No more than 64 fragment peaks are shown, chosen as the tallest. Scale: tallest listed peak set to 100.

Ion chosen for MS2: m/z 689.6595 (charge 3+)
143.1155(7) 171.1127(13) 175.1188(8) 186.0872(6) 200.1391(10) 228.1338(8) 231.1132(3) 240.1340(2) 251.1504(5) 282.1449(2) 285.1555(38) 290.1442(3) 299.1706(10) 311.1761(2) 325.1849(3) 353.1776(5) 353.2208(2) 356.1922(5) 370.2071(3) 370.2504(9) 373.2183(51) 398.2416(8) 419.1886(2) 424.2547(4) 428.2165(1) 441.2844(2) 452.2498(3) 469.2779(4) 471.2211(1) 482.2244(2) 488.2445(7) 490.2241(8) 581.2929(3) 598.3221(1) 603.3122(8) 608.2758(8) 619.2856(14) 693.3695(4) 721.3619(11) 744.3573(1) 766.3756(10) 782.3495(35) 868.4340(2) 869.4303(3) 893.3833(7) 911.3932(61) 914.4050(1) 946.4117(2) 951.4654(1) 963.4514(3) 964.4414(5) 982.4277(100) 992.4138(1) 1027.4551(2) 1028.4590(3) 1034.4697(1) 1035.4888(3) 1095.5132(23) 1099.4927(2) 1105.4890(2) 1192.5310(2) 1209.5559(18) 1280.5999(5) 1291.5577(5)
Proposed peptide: LHGGDAGIFTANM[Oxidation]YLAEDR (90%)
Formula: C89H135N25O30S
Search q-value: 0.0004
From protein: Chitin synthase (SMACR_07828, A0A8S8ZTH5)
Location: 472-490
Order not shown by the fragments: L1-H2, G3-G7, T10-A11, N12-M13
Explained peaks:
y1: 175.1188
b2: 251.1504
y2: 290.1442
y3: 419.1886
y4: 490.2241
y5: 603.3122
b7: 608.2758
a8: 693.3695
b8: 721.3619
y6: 766.3756
b9: 868.4340
b10-H2O: 951.4654
y8-CH4SO: 963.4514
y8: 1027.4551
Probable co-eluting peptide: VANLAEYMDPTR (2+), giving b2 171.1127, b3 285.1555, y3 373.2183, b4 398.2416, b5 469.2779, y4 488.2445, b6 598.3221, y5 619.2856, y6 782.3495, y7 911.3932, y8 982.4277, y9 1095.5132, y10 1209.5559, y11 1280.5999

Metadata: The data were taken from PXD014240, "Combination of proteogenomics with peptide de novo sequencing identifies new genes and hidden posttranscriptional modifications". Sample from Sordaria macrospora. Experimental condition: strain: R19027 (wild type); genotype: wild type; genome: PRJNA391581; material: mycelium; time: 7 days; medium: BMM liquid medium; method: trypsin digestion, pH 8. Cleaved with trypsin.